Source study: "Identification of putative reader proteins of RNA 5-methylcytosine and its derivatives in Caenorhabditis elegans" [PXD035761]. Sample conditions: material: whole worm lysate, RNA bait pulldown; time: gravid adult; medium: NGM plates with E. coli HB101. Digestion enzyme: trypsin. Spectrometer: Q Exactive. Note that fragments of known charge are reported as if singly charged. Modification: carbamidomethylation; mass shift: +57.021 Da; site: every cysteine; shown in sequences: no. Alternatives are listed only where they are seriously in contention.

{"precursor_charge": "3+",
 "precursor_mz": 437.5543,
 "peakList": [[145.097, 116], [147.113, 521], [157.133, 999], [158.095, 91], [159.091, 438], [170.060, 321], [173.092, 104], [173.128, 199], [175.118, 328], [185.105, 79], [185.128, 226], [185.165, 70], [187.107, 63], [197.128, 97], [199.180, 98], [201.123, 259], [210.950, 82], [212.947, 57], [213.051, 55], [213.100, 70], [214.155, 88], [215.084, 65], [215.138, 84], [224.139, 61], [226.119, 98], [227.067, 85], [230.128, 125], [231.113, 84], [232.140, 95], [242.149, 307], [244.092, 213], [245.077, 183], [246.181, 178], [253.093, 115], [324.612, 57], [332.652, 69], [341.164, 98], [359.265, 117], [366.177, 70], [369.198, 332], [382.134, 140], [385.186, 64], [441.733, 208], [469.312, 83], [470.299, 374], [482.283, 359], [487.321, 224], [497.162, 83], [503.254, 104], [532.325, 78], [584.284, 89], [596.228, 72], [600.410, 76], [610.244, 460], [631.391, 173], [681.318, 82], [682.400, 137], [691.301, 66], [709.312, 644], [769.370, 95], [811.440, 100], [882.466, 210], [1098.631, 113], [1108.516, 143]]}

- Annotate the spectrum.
  147.113 is y1 | 584.284 is y4 | 769.370 is y6 | 385.186 is y6(2+) | 882.466 is y7 | 441.733 is y7(2+) | 185.128 is b2 | 681.318 is y5-17 | 341.164 is y5-17(2+) | 1108.516 is y9-18 | 157.133 is a2 | 159.091 is imm. W

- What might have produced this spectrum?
  - ALEDLANHWNK (99%)